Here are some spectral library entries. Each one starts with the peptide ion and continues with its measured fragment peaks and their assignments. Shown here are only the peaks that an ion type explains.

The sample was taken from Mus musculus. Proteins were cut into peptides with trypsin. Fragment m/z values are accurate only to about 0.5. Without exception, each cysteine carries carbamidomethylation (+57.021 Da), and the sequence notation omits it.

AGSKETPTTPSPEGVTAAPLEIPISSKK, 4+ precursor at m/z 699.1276
129.14 (274)(b2) 330.37 (147)(y6++) 362.26 (96)(y3) 449.45 (189)(y4) 473.34 (92)(b5)
556.53 (518)(y10++) 574.33 (341)(b6) 575.30 (90)(b6 M+1) 641.43 (87)(y6-H2O or y19+++) 642.40 (87)(y6-NH3 or b13++)
659.45 (1000)(y6) 660.45 (383)(y6 M+1) 754.40 (253)(b8-H2O) 772.52 (304)(y7) 773.47 (148)(y7 M+1)
855.48 (213)(b9-H2O) 868.90 (140)(y17++) 873.45 (344)(b9) 874.50 (165)(b9 M+1) 901.58 (250)(y8)
902.59 (152)(y8 M+1) 961.26 (109)(y19++) 1014.65 (96)(y9) 1111.68 (597)(y10) 1112.74 (342)(y10 M+1)
1182.78 (132)(y11) 1183.73 (86)(y11 M+1) 1354.86 (96)(y13)
Assignment confidence: 0.99

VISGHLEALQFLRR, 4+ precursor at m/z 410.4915
110.10 (469)(imm. H) 120.10 (128)(imm. F) 175.11 (192)(y1) 185.12 (240)(a2) 195.05 (105)(b2-H2O)
282.17 (174)(b3-H2O) 314.17 (90)(y2-NH3) 427.31 (42)(y3-NH3) 428.51 (386)(y10+++) 452.47 (258)(y7++)
517.04 (473)(y8++) 573.56 (1000)(y9++) 642.00 (83)(y10++) 670.62 (83)(y11++) 702.44 (92)(y5-NH3)
714.09 (204)(y12++) 719.39 (38)(y5)
Assignment confidence: 0.99

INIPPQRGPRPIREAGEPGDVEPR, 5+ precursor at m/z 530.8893
175.14 (140)(y1) 200.16 (229)(a2) 211.15 (81)(b2-NH3) 228.17 (270)(b2) 255.13 (100)(y2-NH3)
272.18 (896)(y2) 385.23 (74)(y7++) 401.18 (102)(y3) 500.33 (225)(y4) 501.23 (95)(y4 M+1)
578.63 (1000)(y11++) 615.29 (66)(y5) 628.30 (486)(b17+++) 670.49 (113)(b12++) 718.05 (837)(b20+++)
738.66 (114)(y20+++) 769.37 (130)(y7) 771.00 (440)(y21+++)
Assignment confidence: 0.99